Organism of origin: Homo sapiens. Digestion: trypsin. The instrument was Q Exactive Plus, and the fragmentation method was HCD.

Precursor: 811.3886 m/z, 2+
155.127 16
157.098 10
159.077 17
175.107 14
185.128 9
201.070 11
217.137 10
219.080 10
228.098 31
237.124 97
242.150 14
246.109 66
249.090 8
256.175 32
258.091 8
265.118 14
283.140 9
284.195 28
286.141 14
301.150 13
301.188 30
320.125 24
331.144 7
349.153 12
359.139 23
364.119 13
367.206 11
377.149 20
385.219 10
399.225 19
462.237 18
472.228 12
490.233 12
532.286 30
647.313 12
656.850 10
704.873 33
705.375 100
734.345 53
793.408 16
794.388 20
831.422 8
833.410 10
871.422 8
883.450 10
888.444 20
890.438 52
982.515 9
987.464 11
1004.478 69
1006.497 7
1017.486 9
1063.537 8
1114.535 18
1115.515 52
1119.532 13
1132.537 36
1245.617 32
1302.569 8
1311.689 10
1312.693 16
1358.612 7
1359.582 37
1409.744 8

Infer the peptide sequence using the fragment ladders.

Since the precursor at m/z 811.3886 has charge 2+, its neutral mass is 1620.763 Da.

The y ions, taken from the C-terminus, build up from water plus a proton (19.018):
y1 155.127: +136.109 = K(+8.01)
y2 256.175: +101.048 = T
y3 385.219: +129.044 = E
y4 532.286: +147.067 = F
y5 647.313: +115.027 = D
y6 734.345: +87.032 = S
y7 833.410: +99.065 = V
y8 890.438: +57.028 = G
y9 1004.478: +114.040 = N
y10 1132.537: +128.059 = Q
y11 1245.617: +113.080 = L/I
MH+ - last y ion: 376.15 = a gap, not read here

b-ion ladder, read starting at the N-terminus, from a single proton (1.007):
b2 159.077: +158.070 = possibly A + S, or G + T (order not shown)
b3 246.109: +87.032 = S
b4 377.149: +131.040 = M
b5 490.233: +113.084 = L/I

Sequence with mass gaps: [158.070]SMLQNGVSDFETK[+8.0142]. Each L may be isoleucine.

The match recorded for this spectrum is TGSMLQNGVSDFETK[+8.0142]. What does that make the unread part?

TG weighs 158.069, for the gap of 158.070.
Peptide mass: 1620.754 Da (calculated).

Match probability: 99%
Assignments: 155.127 [y1+], 256.175 [y2+], 385.219 [y3+], 532.286 [y4+], 647.313 [y5+], 734.345 [y6+], 833.410 [y7+], 890.438 [y8+], 1004.478 [y9+], 1132.537 [y10+], 1245.617 [y11+], 159.077 [b2+], 246.109 [b3+], 377.149 [b4+], 490.233 [b5+], 367.206 [y3-H2O+], 1114.535 [y10-H2O+], 1115.515 [y10-NH3+], 228.098 [b3-H2O+], 359.139 [b4-H2O+], 349.153 [a4+], 462.237 [a5+], 157.098 [internal-GV], 201.070 [internal-SM-H2O], 219.080 [internal-SM], 242.150 [internal-LQ]